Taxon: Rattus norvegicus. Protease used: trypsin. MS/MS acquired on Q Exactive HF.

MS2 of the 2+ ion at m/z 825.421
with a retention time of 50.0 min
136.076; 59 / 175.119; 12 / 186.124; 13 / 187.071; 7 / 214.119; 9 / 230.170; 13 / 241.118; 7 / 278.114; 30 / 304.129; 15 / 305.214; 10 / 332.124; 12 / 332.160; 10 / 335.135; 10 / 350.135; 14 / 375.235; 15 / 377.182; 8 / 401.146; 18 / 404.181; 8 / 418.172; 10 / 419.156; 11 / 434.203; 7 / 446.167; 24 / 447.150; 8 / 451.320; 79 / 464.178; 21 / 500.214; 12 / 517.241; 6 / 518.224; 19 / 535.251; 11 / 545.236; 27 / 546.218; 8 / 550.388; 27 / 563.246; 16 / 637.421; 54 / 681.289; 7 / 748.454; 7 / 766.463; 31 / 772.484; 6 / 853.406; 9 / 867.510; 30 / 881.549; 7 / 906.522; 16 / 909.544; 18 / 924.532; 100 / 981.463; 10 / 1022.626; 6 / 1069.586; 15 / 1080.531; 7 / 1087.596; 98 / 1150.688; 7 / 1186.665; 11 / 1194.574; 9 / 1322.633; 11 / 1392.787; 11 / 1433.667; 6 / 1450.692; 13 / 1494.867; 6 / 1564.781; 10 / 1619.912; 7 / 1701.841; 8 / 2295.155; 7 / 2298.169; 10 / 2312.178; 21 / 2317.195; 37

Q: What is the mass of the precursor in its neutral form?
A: Evaluating 2 × (m/z − 1.00728) gives 1648.827 Da.

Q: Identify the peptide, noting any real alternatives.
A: EGYNVYGTESVK(+304.21), probability 99%

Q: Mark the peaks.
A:
m/z 451.320: y1 +K(+304.21)
m/z 550.388: y2 +V
m/z 637.421: y3 +S
m/z 766.463: y4 +E
m/z 867.510: y5 +T
m/z 924.532: y6 +G
m/z 1087.596: y7 +Y
m/z 1186.665: y8 +V
m/z 187.071: b2 +EG
m/z 350.135: b3 +Y
m/z 464.178: b4 +N
m/z 563.246: b5 +V
m/z 748.454: y4-H2O
m/z 906.522: y6-H2O
m/z 1069.586: y7-H2O
m/z 332.124: b3-H2O
m/z 446.167: b4-H2O
m/z 447.150: b4-NH3
m/z 545.236: b5-H2O
m/z 546.218: b5-NH3
m/z 535.251: a5
m/z 186.124: NV-CO internal
m/z 214.119: NV internal
m/z 278.114: YN internal
m/z 335.135: GYN internal
m/z 377.182: YNV internal
m/z 434.203: GYNV internal
m/z 136.076: Imm-Y
m/z 305.214: whole tag

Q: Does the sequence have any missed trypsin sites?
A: No missed sites.

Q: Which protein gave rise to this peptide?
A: Glutamate receptor 3 (Gria3, P19492), residues 876 to 887.

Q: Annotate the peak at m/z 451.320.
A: Ion: y1. m/z: 451.320. Corresponds to the last residue (K), charge 1+.

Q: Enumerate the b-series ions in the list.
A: b2, b3, b4 and b5.